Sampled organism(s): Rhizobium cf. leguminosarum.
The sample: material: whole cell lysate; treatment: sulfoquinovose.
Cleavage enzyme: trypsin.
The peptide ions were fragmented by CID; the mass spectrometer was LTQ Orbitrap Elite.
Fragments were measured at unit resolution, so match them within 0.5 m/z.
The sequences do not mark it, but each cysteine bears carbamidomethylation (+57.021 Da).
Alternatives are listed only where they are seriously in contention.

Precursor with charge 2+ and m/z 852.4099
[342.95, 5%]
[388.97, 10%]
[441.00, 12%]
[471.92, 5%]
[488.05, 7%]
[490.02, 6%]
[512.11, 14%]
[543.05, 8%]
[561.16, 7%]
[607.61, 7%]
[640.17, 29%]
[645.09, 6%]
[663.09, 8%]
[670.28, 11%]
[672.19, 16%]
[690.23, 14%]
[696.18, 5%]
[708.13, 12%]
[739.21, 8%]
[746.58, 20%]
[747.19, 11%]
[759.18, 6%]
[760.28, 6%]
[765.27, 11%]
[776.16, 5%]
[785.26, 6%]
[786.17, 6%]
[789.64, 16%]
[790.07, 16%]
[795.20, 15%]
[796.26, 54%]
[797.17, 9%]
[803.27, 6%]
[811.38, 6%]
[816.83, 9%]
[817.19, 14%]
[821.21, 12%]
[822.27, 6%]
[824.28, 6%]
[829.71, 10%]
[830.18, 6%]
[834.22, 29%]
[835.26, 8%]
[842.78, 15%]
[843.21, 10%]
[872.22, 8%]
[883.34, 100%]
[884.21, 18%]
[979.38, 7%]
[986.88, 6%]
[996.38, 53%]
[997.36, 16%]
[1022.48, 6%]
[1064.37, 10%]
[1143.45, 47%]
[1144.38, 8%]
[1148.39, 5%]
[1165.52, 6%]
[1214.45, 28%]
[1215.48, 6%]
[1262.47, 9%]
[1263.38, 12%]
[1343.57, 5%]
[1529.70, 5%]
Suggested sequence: SSWEAFISGVQAHER (prob. 99%)
PTMs: none | Formula: C75H110N22O24 | Share of listed intensity explained: 65% | Bond coverage: 10 of 14 | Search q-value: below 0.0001 | Measured neutral mass: 1702.805 Da | Residues the ladder does not order: S1-W3, H13-R15
Labelled peaks: 342.95 (b(3)-H2O) | 441.00 (y(3)) | 471.92 (b(4)-H2O) | 490.02 (b(4)) | 512.11 (y(4)) | 543.05 (b(5)-H2O) | 561.16 (b(5)) | 607.61 (y(11) 2+) | 640.17 (y(5)) | 672.19 (y(12) 2+) | 690.23 (b(6)-H2O) | 708.13 (b(6)) | 739.21 (y(6)) | 765.27 (y(13) 2+ or b(14) 2+) | 796.26 (y(7)) | 797.17 (y(7) isotope) | 803.27 (b(7)-H2O) | 821.21 (b(7)) | 822.27 (b(7) isotope) | 843.21 (parent-H2O 2+) | 883.34 (y(8)) | 884.21 (y(8) isotope) | 979.38 (y(9)-NH3) | 996.38 (y(9)) | 997.36 (y(9) isotope) | 1064.37 (b(10)) | 1143.45 (y(10)) | 1144.38 (y(10) isotope) | 1214.45 (y(11)) | 1215.48 (y(11) isotope) | 1263.38 (b(12)) | 1343.57 (y(12))